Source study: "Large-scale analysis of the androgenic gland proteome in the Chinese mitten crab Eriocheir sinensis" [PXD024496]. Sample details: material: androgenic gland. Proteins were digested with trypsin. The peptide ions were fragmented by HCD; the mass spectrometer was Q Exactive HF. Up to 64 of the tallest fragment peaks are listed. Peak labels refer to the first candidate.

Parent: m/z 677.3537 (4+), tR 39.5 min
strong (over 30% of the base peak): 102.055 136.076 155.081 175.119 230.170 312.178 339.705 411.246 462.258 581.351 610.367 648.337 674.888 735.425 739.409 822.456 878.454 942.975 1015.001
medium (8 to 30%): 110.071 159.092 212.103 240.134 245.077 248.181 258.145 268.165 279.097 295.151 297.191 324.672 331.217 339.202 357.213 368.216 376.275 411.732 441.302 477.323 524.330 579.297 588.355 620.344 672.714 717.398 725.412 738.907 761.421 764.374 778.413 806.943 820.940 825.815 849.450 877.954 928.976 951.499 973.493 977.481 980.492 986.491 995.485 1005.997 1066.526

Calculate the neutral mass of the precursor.
2705.386 Da. Working: subtract the proton mass 1.00728 from the m/z, then multiply by 4.

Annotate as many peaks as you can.
102.055 -> imm(E) | 110.071 -> imm(H) | 136.076 -> imm(Y) | 155.081 -> GP internal | 159.092 -> imm(W) | 175.119 -> y1 | 212.103 -> GPG internal | 230.170 -> tag ion | 245.077 -> DE internal | 268.165 -> PGI internal | 279.097 -> YD internal | 295.151 -> y2-NH3 | 312.178 -> y2 | 331.217 -> b1 | 339.705 -> y6++ | 368.216 -> y7++ | 411.246 -> y3 | 411.732 -> y8++ | 462.258 -> b2 | 524.330 -> y4 | 581.351 -> y5 | 588.355 -> TK(+229.16)E internal | 610.367 -> b6++ | 620.344 -> a3 | 648.337 -> b3 | 674.888 -> b7++ | 717.398 -> TK(+229.16)EE internal | 735.425 -> y7 | 739.409 -> b8++ | 761.421 -> b4 | 820.940 -> b9++ | 822.456 -> y8 | 878.454 -> b10++ | 942.975 -> b11++ | 951.499 -> y9 | 973.493 -> y15++ | 977.481 -> b12-H2O++ | 986.491 -> b12++ | 1005.997 -> b13-H2O++ | 1015.001 -> b13++ | 1066.526 -> y10

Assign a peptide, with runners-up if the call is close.
1) (+229.16)-TMWITK(+229.16)EEYDESGPGIVHR	99%